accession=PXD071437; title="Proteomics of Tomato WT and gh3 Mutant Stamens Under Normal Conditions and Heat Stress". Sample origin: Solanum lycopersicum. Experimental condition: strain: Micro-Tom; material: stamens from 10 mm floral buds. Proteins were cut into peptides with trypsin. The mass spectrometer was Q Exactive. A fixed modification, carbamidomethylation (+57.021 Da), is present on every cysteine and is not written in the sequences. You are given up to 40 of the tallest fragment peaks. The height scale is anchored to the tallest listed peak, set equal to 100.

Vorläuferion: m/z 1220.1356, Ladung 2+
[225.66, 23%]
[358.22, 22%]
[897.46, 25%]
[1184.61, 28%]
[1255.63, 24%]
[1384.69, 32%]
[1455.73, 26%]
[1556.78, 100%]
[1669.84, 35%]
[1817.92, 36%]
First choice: ISPDPIFLTAEASSIGGFYAINR (90%)
Theoretical neutral mass: 2438.2482 Da | Precursor error: +3.5 ppm | Share of listed intensity explained: 83% | Bonds covered: 6 of 22 | Observed mass: 2438.257 Da | Order not fixed by the main ion series: I1-F7, A12-I15, G16-R23
Fragment ions: 897.46 y8+, 1255.63 y12+, 1384.69 y13+, 1455.73 y14+, 1556.78 y15+, 1669.84 y16+, 1184.61 b11+, 358.22 PIF internal